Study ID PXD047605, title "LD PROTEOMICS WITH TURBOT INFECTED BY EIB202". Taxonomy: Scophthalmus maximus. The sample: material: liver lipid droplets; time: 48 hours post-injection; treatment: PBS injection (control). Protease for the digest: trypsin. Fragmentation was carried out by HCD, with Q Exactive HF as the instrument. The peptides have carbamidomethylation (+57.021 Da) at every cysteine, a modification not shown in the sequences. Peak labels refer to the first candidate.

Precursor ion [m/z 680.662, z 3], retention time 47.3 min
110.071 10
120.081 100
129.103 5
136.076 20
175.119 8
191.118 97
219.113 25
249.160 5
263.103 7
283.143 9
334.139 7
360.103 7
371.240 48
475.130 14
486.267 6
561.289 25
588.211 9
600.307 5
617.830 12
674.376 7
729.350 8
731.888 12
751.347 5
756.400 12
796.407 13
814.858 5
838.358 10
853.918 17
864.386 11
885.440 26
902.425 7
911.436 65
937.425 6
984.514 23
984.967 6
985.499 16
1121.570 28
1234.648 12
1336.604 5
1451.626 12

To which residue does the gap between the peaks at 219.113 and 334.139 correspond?
That is a gap of 115.026, so it matches aspartate (D) (residue mass 115.027).

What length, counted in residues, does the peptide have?
It has 18 residues.

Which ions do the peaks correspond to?
120.081 → imm. F
191.118 → a_2
911.436 → y_16^2+
371.240 → y_3
1121.570 → y_10
885.440 → y_8
219.113 → b_2
561.289 → y_10^2+
984.514 → y_9
853.918 → y_15^2+
475.130 → int(DDED)
796.407 → y_14^2+
756.400 → y_7
1234.648 → y_11
617.830 → y_11^2+
731.888 → y_13^2+
110.071 → imm. H
175.119 → y_1
334.139 → b_3
360.103 → int(DDE)
902.425 → y_16-18^2+
674.376 → y_12^2+
263.103 → int(FD)
984.967 → y_17^2+
486.267 → y_4

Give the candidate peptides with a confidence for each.
AFDDEDIIHVEGNVDPVR
ID confidence: 0.99

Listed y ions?
y1, y3, y4, y7, y8, y9, y10, y11, y12, y13, y14, y15, y16 and y17.

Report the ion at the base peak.
Peak at m/z 120.081, assigned imm. F: the immonium ion of phenylalanine.

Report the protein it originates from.
Transformer-2 protein homolog beta (F2P81_003275, A0A6A4TCB4), residues 932 to 949 (not unique: other genes encoding it, 3).